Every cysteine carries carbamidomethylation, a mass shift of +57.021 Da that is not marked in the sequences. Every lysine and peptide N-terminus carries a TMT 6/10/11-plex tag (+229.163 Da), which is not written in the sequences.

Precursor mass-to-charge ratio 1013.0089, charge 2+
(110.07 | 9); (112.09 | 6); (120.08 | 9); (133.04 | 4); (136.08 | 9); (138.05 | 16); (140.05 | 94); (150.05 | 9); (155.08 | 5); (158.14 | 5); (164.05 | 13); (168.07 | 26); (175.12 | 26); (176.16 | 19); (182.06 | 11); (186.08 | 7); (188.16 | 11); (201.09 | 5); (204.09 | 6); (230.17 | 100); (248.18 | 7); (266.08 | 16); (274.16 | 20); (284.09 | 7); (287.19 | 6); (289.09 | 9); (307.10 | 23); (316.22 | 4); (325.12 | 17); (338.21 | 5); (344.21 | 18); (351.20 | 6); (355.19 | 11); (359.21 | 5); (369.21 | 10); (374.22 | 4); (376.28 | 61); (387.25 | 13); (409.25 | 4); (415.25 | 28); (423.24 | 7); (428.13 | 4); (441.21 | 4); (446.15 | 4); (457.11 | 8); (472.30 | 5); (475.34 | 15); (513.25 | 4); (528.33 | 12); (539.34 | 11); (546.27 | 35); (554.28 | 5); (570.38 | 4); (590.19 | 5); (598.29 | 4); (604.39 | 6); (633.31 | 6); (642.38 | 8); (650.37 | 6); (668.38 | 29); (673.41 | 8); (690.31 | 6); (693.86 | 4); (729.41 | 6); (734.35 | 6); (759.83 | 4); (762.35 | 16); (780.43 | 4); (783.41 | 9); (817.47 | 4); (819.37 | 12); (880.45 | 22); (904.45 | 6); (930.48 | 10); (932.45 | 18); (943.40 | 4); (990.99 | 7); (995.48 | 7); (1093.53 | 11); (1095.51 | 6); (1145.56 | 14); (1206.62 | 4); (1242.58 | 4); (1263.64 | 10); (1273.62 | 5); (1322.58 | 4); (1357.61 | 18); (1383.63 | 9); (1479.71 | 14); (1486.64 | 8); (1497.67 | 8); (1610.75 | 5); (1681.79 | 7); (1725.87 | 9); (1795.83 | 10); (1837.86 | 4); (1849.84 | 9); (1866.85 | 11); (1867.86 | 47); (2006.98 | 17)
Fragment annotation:
y1	175.12
y3	423.24
y7	880.45
y8	995.48
y12	1383.63
y13	1497.67
y14	1610.75
y15	1681.79
b1	344.21
b2	415.25
b3	528.33
b4	642.38
b5	729.41
b9	1145.56
b10	1273.62
a1	316.22
a2	387.25
immonium R-NH3	112.09
immonium F	120.08
intact tag	230.17
Ranking:
- NAINSETADQLSETFR | 99%
Mods: only the fixed ones
Formula: C82[13C]4H138N23[15N]O32
Calculated monoisotopic mass: 2024.0014 Da
Error: +0.9 ppm
Explained intensity: 26%
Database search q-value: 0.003
Species: Nematostella vectensis
Precursor neutral mass: 2024.003 Da
Order taken from the database: E6-A8, L11-E13, T14-F15

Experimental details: The sample was obtained from Nematostella vectensis. Conditions of this sample: material: decellularized mesoglea (extracellular matrix). The enzyme used for digestion was trypsin. Which instrument? Q Exactive.